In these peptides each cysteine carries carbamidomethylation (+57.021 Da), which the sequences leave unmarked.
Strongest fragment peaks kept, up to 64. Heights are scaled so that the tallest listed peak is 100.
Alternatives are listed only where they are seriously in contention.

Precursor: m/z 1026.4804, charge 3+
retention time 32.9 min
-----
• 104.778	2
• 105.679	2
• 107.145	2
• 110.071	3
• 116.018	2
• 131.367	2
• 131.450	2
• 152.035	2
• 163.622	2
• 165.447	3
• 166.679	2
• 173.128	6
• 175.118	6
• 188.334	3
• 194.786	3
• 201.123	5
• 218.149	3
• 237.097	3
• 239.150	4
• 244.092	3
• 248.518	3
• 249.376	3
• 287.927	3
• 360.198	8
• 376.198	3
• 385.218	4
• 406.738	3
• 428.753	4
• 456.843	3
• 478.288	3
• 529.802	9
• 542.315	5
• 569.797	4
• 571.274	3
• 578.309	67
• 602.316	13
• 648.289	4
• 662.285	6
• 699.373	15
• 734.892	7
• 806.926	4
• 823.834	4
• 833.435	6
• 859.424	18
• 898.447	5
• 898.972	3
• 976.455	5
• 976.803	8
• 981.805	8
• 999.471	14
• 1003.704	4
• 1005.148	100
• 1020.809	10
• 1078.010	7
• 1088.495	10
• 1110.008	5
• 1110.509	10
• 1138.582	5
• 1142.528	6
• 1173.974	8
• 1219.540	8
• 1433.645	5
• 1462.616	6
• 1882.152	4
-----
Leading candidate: VRELRETVGDLEAM(ox)NEMNDELQENAR
Estimated confidence: 0.90
Modified residues: oxidation on M14 | Monoisotopic mass: 3076.4190 Da | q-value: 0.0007 | Taxon: Homo sapiens | Order not fixed by the main ion series: V1-E3, L4-D10, L11-E12, N15-E16, N18-D19, E20-E23, N24-A25
Fragment ions: 175.118 -> y1; 239.150 -> b2-NH3; 360.198 -> y3; 385.218 -> b3; 569.797 -> b10-NH3²⁺; 578.309 -> b10²⁺; 699.373 -> b12²⁺; 734.892 -> b13²⁺; 859.424 -> y7; 1005.148 -> precursor-CH4SO³⁺; 1020.809 -> precursor-NH3³⁺; 1088.495 -> y9; 1110.008 -> b19²⁺; 1110.509 -> b19²⁺ iso1; 1138.582 -> b10-NH3; 1219.540 -> y10; 1462.616 -> y12

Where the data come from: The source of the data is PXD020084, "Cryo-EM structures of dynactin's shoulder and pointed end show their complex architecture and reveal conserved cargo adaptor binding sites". The biological material was derived from Homo sapiens. Sample conditions: run type: fraction series; material: purified dynactin complex from brain; treatment: BS3 crosslinking; dose: 1.5 mM BS3; time: 2 hours crosslinking at 4 °C; extract: peptide size exclusion crosslink enrichment; fraction: SEC fraction 9. Proteins were cut into peptides with trypsin. The data come from Orbitrap Fusion Lumos.